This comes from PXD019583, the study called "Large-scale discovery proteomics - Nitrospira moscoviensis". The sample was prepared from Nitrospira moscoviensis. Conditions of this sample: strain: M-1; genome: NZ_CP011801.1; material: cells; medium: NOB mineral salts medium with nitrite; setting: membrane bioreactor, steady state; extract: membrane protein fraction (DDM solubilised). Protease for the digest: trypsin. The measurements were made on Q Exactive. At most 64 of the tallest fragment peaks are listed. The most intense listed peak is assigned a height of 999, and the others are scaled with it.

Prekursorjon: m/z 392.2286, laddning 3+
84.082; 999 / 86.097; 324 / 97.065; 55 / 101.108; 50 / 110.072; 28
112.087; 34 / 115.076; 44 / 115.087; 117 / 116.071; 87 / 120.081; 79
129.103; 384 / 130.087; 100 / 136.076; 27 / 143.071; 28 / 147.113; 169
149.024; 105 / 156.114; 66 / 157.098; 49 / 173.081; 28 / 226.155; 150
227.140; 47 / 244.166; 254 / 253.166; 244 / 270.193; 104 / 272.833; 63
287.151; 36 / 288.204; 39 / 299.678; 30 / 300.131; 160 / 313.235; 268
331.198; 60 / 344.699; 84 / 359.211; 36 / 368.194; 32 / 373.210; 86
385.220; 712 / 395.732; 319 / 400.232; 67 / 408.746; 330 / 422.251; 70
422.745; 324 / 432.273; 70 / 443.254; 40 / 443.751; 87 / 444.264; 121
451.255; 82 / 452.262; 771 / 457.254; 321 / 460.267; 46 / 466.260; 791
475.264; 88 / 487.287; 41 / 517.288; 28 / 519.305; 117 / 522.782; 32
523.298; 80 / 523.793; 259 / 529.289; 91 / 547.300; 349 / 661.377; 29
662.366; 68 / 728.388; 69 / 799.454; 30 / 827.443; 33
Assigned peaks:
- 147.113: y_1 +K
- 244.166: y_2 +P
- 331.198: y_3 +S
- 487.287: y_5 +GV
- 395.732: y_7++ +FR
- 270.193: b_2 +IR
- 385.220: b_3 +D
- 344.699: b_5++ +FR
- 373.210: b_6++ +G
- 422.745: b_7++ +V
- 466.260: b_8++ +S
- 129.103: y_1-H2O
- 130.087: y_1-NH3
- 226.155: y_2-H2O
- 227.140: y_2-NH3
- 157.098: y_3-H2O++
- 522.782: y_9-NH3++
- 253.166: b_2-NH3
- 368.194: b_3-NH3
- 728.388: b_6-NH3
- 457.254: b_8-H2O++
- 400.232: int. RGVS
- 460.267: int. FRGV
- 84.082: Imm-K-NH3
- 86.097: Imm-L/I
- 101.108: Imm-K
- 112.087: Imm-R-NH3
- 120.081: Imm-F
Call: IRDFRGVSPK (0.99)
PTMs: none; Backbone bonds with an ion: 7 of 9; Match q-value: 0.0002; Source protein: Large ribosomal subunit protein uL5 (rplE, A0A0K2G9J7); Precursor neutral mass: 1173.664 Da